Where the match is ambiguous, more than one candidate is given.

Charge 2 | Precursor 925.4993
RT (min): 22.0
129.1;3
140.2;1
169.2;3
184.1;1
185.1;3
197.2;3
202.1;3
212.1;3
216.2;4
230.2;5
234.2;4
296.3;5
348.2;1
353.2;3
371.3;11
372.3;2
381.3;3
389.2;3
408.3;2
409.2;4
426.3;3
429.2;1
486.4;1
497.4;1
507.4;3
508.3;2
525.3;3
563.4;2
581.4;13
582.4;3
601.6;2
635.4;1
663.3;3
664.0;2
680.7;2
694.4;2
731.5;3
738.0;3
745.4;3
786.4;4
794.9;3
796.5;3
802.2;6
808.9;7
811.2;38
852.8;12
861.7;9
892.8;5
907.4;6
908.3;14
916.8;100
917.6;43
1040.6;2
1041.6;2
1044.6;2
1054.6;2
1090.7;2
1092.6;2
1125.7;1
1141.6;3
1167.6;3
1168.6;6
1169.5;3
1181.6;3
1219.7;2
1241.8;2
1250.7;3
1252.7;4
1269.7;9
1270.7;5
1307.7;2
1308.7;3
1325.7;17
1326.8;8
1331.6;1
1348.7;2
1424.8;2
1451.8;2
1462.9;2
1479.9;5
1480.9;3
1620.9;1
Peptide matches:
* QTPVVPFRESQPLHSK | 99%
Molecular formula: C83H132N24O24; Calculated mass: 1848.9846 Da; Share of listed intensity explained: 64%; Cleavages seen: 9 of 15; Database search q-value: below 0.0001; Organism: Mus musculus
Annotated peaks: 129.1 is y1-H2O, 202.1 is a2, 212.1 is b2-H2O, 216.2 is y2-H2O, 230.2 is b2, 234.2 is y2, 353.2 is y3-H2O, 371.3 is y3, 372.3 is y3 isotope, 408.3 is b4-H2O, 409.2 is b4-NH3, 426.3 is b4, 507.4 is b5-H2O, 525.3 is b5, 563.4 is y5-H2O, 581.4 is y5, 582.4 is y5 isotope, 663.3 is y11 2+, 796.5 is y7, 811.2 is y14 2+, 852.8 is y15-H2O 2+ or b15 2+, 861.7 is y15 2+, 916.8 is p-H2O 2+, 1054.6 is b9, 1141.6 is b10, 1252.7 is b11-NH3, 1269.7 is b11, 1270.7 is b11 isotope, 1308.7 is y11-NH3, 1325.7 is y11, 1326.8 is y11 isotope, 1348.7 is b12-H2O, 1424.8 is y12, 1462.9 is b13-NH3, 1479.9 is b13, 1480.9 is b13 isotope

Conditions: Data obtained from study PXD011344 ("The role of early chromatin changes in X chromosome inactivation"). The biological source of the sample is Mus musculus. The sample: strain: TX1072 female embryonic stem cell line or derived clone; material: embryonic stem cell nuclear extract; extract: anti-FLAG immunoprecipitation, on-bead digest. Protease: trypsin. For these measurements the instrument was Orbitrap Fusion and fragmentation was done by HCD. The fragment scans are low resolution (about ±0.5 m/z).